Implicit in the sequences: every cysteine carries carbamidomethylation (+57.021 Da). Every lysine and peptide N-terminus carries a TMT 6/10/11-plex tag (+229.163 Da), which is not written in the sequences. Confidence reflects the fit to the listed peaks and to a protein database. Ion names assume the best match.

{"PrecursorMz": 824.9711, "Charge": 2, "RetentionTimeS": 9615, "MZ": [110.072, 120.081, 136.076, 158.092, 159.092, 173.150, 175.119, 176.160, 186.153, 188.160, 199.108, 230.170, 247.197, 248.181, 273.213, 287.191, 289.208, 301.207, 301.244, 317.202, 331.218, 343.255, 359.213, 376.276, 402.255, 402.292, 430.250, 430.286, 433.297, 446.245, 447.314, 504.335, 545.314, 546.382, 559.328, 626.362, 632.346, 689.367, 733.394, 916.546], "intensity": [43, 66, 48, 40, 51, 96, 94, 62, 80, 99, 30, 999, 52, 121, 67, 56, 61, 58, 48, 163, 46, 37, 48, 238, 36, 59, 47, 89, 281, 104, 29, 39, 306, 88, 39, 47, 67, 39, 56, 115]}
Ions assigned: 376.276 y1 +K, 433.297 y2 +G, 546.382 y3 +L, 916.546 y6 +PSW, 317.202 b1 +S, 430.286 b2 +L, 545.314 b3 +D, 632.346 b4 +S, 733.394 b5 +T, 289.208 a1, 402.292 a2, 159.092 imm. W, 230.170 tag ion
Peptide call: SLDSTPSWLGK
Chance of being right: 99%
Also possible: none in contention
Mods: only the fixed ones; Elemental formula: C69[13C]8H123N15[15N]2O22; Monoisotopic mass: 1647.9238 Da; Explained intensity: 62%; Bond coverage: 8 of 10; From protein: Uncharacterized protein (EMIHUDRAFT_455541, R1DGI5); Position in protein: 160-170; Protein's organism: Emiliania huxleyi; Observed mass: 1647.928 Da; Residues the ladder does not order: P6-W8

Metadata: Material from Emiliania huxleyi was analysed. Quantitative TMT proteomics of whole-cell Emiliania huxleyi proteome over a 24 hour light/dark cycle, and comparing calcifying C-cells with non-calcifying N-cells. The design samples time points across the diel cycle. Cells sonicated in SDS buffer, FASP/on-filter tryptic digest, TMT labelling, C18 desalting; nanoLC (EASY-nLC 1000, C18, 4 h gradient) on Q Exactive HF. Proteolysis was carried out with trypsin. Fragment spectra were generated by HCD and measured on Q Exactive HF.